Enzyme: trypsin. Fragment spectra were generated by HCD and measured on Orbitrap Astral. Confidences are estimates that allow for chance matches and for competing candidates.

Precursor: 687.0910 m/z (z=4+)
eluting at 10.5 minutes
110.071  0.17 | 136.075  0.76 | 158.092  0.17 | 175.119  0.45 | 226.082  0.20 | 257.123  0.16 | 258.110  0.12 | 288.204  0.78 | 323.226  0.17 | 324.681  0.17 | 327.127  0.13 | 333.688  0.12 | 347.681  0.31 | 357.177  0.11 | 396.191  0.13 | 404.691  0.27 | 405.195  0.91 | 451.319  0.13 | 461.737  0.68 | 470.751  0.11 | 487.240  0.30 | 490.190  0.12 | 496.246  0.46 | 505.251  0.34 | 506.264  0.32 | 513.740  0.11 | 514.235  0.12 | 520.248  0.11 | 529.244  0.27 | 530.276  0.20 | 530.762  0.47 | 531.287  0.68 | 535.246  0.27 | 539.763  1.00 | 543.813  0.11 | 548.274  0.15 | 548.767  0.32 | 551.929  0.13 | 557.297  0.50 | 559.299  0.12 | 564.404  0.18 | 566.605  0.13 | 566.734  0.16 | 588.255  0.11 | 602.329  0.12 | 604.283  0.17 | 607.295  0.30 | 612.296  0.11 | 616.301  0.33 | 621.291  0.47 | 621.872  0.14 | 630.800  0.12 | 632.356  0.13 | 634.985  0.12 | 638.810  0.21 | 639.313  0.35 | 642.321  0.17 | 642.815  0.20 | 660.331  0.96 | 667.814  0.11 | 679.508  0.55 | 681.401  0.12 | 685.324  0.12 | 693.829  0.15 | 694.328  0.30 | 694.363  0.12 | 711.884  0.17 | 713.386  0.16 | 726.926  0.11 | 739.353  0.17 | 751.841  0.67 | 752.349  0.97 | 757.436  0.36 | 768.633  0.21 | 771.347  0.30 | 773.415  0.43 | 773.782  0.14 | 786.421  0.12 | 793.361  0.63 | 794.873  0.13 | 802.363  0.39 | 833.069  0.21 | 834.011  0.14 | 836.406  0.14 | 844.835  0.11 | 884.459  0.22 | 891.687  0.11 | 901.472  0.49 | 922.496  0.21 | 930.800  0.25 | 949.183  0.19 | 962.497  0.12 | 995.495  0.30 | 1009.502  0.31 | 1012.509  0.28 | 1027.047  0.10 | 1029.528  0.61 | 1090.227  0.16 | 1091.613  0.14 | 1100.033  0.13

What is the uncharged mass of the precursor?
Mass (neutral) 2744.335 Da, computed as (m/z − 1.00728) × 4.

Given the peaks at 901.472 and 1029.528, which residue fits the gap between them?
The separation is 128.056, consistent with glutamine (Q) at residue mass 128.059.

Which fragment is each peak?
y(1) (175.12) | y(2) (288.20) | y(4) (531.29) | y(5) (660.33) | y(6) (773.42) | y(7) (901.47) | y(8) (1029.53) | b(2) (557.30) | b(3) (694.36) | b(3) 2+ (347.68) | b(4) 2+ (405.20) | b(5) 2+ (461.74) | b(6) (1009.50) | b(6) 2+ (505.25) | b(7) 2+ (548.77) | b(9) 2+ (694.33) | b(10) 2+ (751.84) | b(11) 2+ (802.36) | b(11) 3+ (535.25) | y(1)-NH3 (158.09) | y(5)-H2O (642.32) | y(8)-NH3 (1012.51) | y(8)-H2O 2+ (506.26) | b(4)-H2O 2+ (396.19) | b(6)-H2O 2+ (496.25) | b(7)-H2O 2+ (539.76) | b(8)-H2O 2+ (621.29) | b(9)-H2O 2+ (685.32) | b(11)-H2O 2+ (793.36) | internal-QQ (257.12) | internal-LEN (357.18) | imm(H) (110.07) | imm(Y) (136.08) | b(10) 2+ M+1 (752.35)

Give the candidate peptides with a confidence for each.
[TMTpro]-HN[Deamidated]HDLSSYQDTIQQLENELR
Confidence: 0.98

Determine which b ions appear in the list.
b2, b3, b4, b5, b6, b7, b9, b10 and b11.